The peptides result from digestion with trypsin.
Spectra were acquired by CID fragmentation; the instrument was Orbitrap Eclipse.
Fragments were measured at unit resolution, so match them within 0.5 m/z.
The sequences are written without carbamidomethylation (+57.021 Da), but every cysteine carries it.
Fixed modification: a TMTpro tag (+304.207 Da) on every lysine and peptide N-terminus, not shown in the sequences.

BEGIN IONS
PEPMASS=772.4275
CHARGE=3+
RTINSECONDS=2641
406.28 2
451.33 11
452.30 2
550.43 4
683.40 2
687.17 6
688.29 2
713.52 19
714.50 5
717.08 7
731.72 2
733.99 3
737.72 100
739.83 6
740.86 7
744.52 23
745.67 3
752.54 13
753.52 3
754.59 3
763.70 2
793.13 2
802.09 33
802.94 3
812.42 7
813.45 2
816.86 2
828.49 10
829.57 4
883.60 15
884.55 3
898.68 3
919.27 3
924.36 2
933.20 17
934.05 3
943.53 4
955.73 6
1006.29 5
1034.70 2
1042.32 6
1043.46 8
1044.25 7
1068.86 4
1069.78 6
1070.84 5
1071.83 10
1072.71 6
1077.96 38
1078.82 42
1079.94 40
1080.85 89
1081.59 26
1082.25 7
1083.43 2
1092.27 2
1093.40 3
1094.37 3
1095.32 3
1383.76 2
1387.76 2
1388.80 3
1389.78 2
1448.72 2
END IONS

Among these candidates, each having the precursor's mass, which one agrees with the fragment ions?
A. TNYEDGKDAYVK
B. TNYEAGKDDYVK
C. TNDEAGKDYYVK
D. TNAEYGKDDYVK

TNYEAGKDDYVK, labeled B.

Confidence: 0.99
Fragment annotation:
ion	m/z
b1	406.28
y1	451.33
y1 isotope	452.30
y2	550.43
b3	683.40
y3	713.52
y3 isotope	714.50
y7 2+	717.08
b8 2+	744.52
y8 2+	752.54
b9 2+	802.09
b4	812.42
b4 isotope	813.45
y4	828.49
y4 isotope	829.57
b10 2+ or b5	883.60
y10 2+	898.68
b11 2+	933.20
y5	943.53
y11 2+	955.73